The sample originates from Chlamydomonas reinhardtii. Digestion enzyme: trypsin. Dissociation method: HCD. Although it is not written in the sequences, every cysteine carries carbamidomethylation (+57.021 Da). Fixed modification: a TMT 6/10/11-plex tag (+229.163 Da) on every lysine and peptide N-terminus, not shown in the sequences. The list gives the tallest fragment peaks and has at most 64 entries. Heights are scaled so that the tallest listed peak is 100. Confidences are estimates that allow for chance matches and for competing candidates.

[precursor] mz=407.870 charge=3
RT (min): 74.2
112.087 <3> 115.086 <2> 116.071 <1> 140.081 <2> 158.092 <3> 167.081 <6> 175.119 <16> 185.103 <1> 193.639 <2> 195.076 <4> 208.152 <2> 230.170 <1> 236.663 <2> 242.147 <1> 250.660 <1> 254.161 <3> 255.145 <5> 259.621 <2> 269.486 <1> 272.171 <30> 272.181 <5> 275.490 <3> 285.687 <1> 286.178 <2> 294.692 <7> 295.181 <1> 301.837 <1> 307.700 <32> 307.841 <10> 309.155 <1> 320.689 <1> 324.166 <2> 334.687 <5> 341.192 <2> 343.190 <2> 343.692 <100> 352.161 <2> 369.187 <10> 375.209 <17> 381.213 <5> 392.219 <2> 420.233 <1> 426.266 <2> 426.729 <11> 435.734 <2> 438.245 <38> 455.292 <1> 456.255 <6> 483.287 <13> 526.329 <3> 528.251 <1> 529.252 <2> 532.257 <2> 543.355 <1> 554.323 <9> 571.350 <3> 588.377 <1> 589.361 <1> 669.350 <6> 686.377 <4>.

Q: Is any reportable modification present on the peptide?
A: Yes. To report: phosphorylation on S7.

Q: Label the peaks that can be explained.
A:
* 175.119 = y1 +R
* 272.171 = y2 +P
* 193.639 = b1^2 +R
* 250.660 = b3^2 +GG
* 571.350 = b4 +A
* 286.178 = b4^2
* 686.377 = b5 +D
* 343.692 = b5^2
* 392.219 = b6^2 +P
* 158.092 = y1-17
* 254.161 = y2-18
* 255.145 = y2-17
* 341.192 = y3-98
* 438.245 = y4-98
* 426.266 = b2-17
* 483.287 = b3-17
* 242.147 = b3-17^2
* 554.323 = b4-17
* 669.350 = b5-17
* 334.687 = b5-18^2
* 426.729 = b7-98^2
* 543.355 = a4
* 375.209 = precursor-98^3
* 112.087 = imm(R-17)
* 230.170 = intact tag

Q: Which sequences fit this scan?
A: RGGADPS[Phospho]PR
Certainty: 0.99

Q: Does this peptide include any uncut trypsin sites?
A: Yes; the enzyme missed 1, after R1.